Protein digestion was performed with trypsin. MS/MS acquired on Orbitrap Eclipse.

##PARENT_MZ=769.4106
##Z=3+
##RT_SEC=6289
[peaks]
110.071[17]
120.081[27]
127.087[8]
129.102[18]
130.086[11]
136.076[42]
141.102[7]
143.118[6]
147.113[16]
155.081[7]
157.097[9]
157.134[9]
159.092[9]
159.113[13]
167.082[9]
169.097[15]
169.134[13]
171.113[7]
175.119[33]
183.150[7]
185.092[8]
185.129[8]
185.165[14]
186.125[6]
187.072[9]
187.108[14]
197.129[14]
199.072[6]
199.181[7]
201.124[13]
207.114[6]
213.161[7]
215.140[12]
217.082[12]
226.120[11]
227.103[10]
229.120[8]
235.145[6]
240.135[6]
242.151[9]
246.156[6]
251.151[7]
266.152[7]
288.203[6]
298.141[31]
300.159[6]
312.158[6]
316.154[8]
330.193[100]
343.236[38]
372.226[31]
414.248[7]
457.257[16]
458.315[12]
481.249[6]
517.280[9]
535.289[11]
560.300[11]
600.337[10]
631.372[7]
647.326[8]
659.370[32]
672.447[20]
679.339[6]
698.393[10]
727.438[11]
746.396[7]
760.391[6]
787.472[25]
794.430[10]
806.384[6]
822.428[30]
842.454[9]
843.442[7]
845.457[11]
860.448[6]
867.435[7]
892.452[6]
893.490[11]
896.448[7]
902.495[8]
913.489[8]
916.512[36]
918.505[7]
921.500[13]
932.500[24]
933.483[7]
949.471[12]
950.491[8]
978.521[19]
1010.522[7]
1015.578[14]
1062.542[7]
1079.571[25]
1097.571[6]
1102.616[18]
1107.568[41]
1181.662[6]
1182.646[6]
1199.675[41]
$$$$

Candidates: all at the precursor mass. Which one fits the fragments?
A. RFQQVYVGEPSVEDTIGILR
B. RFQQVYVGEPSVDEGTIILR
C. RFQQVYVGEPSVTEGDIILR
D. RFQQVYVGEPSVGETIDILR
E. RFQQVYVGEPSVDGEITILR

It is A, RFQQVYVGEPSVEDTIGILR.

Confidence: confident, 99%
Matched peaks:
* 175.119 = y1
* 288.203 = y2
* 458.315 = y4
* 672.447 = y6
* 787.472 = y7
* 916.512 = y8
* 1015.578 = y9
* 1102.616 = y10
* 1199.675 = y11
* 600.337 = y11^2+
* 560.300 = b4
* 659.370 = b5
* 330.193 = b5^2+
* 822.428 = b6
* 921.500 = b7
* 978.521 = b8
* 1107.568 = b9
* 760.391 = b13^2+
* 1181.662 = y11-H2O
* 1182.646 = y11-NH3
* 481.249 = b8-NH3^2+
* 631.372 = a5
* 1079.571 = a9
* 298.141 = int SVE-H2O
* 316.154 = int SVE
* 120.081 = immonium F
* 136.076 = immonium Y